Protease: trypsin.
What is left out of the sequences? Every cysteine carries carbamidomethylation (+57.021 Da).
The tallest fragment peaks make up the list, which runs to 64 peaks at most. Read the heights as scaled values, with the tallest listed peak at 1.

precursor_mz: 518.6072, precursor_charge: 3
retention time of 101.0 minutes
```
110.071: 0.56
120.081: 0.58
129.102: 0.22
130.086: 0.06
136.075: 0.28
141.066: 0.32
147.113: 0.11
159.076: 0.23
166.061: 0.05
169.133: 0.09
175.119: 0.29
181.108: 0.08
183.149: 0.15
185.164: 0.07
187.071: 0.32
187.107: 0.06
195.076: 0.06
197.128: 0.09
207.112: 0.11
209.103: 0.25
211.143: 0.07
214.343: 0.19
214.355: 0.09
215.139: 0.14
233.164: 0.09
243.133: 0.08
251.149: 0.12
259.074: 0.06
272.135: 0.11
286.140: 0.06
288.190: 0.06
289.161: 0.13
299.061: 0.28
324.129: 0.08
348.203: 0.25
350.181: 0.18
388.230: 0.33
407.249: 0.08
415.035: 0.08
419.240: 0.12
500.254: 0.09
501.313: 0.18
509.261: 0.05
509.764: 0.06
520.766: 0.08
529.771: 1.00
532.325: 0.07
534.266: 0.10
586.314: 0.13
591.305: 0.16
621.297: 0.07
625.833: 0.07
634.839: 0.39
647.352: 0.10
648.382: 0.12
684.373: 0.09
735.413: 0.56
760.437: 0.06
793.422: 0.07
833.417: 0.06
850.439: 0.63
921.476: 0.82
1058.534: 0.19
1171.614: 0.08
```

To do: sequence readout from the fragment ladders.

The uncharged mass of the precursor at m/z 518.6072 (3+) is 1552.800 Da.

y series, C-terminal residue first, counted from water plus a proton (19.018):
y1 175.119: +156.101 = R
y2 289.161: +114.042 = N
y3 388.230: +99.069 = V
y4 501.313: +113.083 = L/I
y5 648.382: +147.069 = F
y6 735.413: +87.031 = S
y7 850.439: +115.026 = a mass that would fit D
y8 921.476: +71.037 = A
y9 1058.534: +137.058 = H
y10 1171.614: +113.080 = L/I
How far from the last y ion to MH+? 382.19 = an unread stretch

b series, read from the N-terminus, beginning at a proton (1.007):
b ion 187.071: +186.064 = tentatively W, or A + D, or E + G, order unknown
b ion 286.140: +99.069 = V

Between the cleavages of b 286.140 and y 1171.614, by the precursor mass: 97.06 = P

That gives [186.064]VPLHA[115.026]SFLVNR; these steps do not settle the rest. Read L as L or I.

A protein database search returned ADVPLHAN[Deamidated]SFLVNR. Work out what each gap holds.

AD accounts for the 186.064 gap (calc. 186.064).
N[Deamidated] accounts for the 115.026 gap (calc. 115.027).
Its calculated mass is 1552.800 Da, and the precursor gives 1552.800.

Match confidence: near certain, 99%
Fragment matches: y1 +R = 175.119, y2 +N = 289.161, y3 +V = 388.230, y4 +L = 501.313, y5 +F = 648.382, y6 +S = 735.413, y7 +N[Deamidated] = 850.439, y8 +A = 921.476, y9 +H = 1058.534, y9^2 = 529.771, y10 +L = 1171.614, y10^2 = 586.314, y11^2 +P = 634.839, y12^2 +V = 684.373, b2 +AD = 187.071, b3 +V = 286.140, y2-NH3 = 272.135, y7-NH3 = 833.417, y9-H2O^2 = 520.766, y11-H2O^2 = 625.833, a2 = 159.076, int(VP-CO) = 169.133, int(HA-CO) = 181.108, int(PL-CO) = 183.149, int(VP) = 197.128, int(HA) = 209.103, int(PL) = 211.143, int(LH) = 251.149, int(HAN[Deamidated]) = 324.129, int(PLH) = 348.203, int(PLHA) = 419.240, int(PLHAN[Deamidated]) = 534.266, int(PLHAN[Deamidated]S) = 621.297, imm. H = 110.071, imm. F = 120.081